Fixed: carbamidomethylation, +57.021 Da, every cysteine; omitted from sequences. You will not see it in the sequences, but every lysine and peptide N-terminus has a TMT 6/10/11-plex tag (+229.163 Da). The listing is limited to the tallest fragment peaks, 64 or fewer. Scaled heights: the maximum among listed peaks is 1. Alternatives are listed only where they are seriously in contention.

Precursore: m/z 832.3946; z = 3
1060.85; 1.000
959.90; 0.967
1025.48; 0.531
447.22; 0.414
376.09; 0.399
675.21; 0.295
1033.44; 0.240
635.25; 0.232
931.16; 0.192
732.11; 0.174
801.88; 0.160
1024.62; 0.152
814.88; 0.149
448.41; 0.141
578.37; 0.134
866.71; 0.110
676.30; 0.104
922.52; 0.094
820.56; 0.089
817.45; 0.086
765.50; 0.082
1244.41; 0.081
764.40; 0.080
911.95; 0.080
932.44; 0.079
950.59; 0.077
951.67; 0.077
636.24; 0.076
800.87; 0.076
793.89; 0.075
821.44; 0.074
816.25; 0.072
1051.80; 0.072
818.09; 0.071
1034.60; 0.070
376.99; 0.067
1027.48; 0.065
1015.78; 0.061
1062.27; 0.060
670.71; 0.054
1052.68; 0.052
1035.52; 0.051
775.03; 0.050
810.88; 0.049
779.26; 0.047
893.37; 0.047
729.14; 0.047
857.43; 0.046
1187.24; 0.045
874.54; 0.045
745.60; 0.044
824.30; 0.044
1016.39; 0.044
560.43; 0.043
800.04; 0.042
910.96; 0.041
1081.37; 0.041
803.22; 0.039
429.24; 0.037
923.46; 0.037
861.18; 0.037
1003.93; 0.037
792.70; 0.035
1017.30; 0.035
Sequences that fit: {"TDQTPCTPEDDLEEGMAK": "99%"}
Theoretical neutral mass: 2494.1609 Da
Bond coverage: 10 of 17
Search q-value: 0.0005
Protein: Janus kinase and microtubule-interacting protein 3 (Jakmip3, Q5DTN8)
Taxon: Mus musculus
Precursor neutral mass: 2494.162 Da
Residues whose order the peaks leave open: T1-D2, Q3-T4, P5-C6, P8-L12
Marked peaks: 376.09 (y1), 376.99 (y1 isotope), 447.22 (y2), 448.41 (y2 isotope), 578.37 (y3), 635.25 (y4), 636.24 (y4 isotope), 675.21 (b4), 676.30 (b4 isotope), 732.11 (y11++), 764.40 (y5), 801.88 (b12++), 866.71 (b13++), 893.37 (y6), 910.96 (y14++), 931.16 (b14++), 932.44 (b6), 959.90 (b15++), 1025.48 (y16++), 1033.44 (b7), 1034.60 (b7 isotope), 1060.85 (b17++)

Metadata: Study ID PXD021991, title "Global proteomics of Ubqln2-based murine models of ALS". The study's record names Homo sapiens and Mus musculus. Sample conditions: material: hippocampus; tmt channels: Ubqln2 knockout and wild type littermates mixed; method: TMT10-plex SPS-MS3, Orbitrap Fusion; fraction: 4. Enzyme: trypsin. Fragmented using CID. Low-resolution MS/MS; allow 0.5 m/z on fragment masses.